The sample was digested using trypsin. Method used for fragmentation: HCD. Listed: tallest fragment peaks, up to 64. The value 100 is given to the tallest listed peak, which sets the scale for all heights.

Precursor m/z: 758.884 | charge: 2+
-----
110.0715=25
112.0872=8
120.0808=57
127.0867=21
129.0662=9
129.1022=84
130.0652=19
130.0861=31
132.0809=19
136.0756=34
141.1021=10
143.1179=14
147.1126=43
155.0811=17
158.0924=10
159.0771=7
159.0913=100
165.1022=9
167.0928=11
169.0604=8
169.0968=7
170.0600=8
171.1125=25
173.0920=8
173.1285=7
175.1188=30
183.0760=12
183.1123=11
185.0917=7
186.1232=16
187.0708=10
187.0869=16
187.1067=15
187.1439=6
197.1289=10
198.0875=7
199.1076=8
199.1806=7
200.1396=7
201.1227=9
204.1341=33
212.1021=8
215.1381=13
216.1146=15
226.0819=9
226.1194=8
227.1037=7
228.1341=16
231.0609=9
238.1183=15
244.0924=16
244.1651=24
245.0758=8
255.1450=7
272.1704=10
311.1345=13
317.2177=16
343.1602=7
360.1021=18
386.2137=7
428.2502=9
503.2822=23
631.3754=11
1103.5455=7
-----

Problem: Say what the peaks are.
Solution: y1 +K (147.1126), y2 +G (204.1341), y3 +L (317.2177), y5 +GE (503.2822), y6 +K (631.3754), b2 +LG (171.1125), b3 +G (228.1341), y1-H2O (129.1022), y1-NH3 (130.0861), y2-H2O (186.1232), y2-NH3 (187.1067), y4-H2O (428.2502), a2 (143.1179), a3 (200.1396), DDE internal (360.1021), imm. W (159.0913)

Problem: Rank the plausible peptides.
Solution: LGGWDDEIKGELGK
Estimated confidence: 99%

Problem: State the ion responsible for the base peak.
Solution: m/z 159.0913: imm. W, the immonium ion of tryptophan.

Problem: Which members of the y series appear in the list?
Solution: y1, y2, y3, y5 and y6.

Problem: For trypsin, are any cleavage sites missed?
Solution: Yes, 1: after K9.